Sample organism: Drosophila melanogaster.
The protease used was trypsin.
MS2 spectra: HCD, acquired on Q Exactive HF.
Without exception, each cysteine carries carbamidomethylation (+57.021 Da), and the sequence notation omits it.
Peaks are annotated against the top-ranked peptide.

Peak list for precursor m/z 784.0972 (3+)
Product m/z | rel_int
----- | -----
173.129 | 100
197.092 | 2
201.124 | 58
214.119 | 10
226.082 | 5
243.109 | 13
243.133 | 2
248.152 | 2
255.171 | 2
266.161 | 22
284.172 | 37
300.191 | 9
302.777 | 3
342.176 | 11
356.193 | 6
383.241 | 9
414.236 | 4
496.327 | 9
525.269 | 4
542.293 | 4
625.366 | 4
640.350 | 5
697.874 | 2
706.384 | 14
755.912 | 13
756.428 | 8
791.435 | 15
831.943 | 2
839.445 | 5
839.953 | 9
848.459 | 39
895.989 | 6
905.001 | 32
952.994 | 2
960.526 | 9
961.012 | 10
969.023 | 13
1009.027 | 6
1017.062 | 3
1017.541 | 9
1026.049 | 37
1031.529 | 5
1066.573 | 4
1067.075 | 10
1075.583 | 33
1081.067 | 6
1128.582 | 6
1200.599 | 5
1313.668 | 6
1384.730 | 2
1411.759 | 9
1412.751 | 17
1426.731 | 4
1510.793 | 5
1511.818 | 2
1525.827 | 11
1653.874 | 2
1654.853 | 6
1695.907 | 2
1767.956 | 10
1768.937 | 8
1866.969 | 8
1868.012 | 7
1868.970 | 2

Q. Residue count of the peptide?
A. The peptide has 21 residues.

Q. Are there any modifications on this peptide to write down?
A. No, there is none to report.

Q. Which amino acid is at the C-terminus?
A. K (lysine).

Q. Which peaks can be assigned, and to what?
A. 173.129 = a2+, 201.124 = b2+, 214.119 = internal-VN, 243.109 = internal-NQ, 243.133 = internal-IE, 266.161 = y2-H2O+, 284.172 = y2+, 300.191 = b3+, 342.176 = internal-VNQ, 356.193 = internal-NQL, 383.241 = y3+, 414.236 = b4+, 496.327 = y4+, 525.269 = b5-NH3+, 542.293 = b5+, 625.366 = y5+, 697.874 = y12-NH3++, 706.384 = y12++, 755.912 = y13++, 791.435 = y14++, 839.445 = y15-H2O++, 839.953 = y15-NH3++, 848.459 = y15++, 895.989 = y16-H2O++, 905.001 = y16++, 960.526 = y17-NH3++, 969.023 = y17++, 1017.541 = y18-NH3++, 1026.049 = y18++, 1066.573 = y19-H2O++, 1067.075 = y19-NH3++, 1075.583 = y19++, 1411.759 = y12+, 1695.907 = y15+

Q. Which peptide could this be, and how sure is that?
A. TVVNQLNAVSTEERAIELVHK
Confidence: confident

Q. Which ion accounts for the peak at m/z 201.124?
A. m/z 201.124 is b2+: the first 2 residues (TV), charge 1+.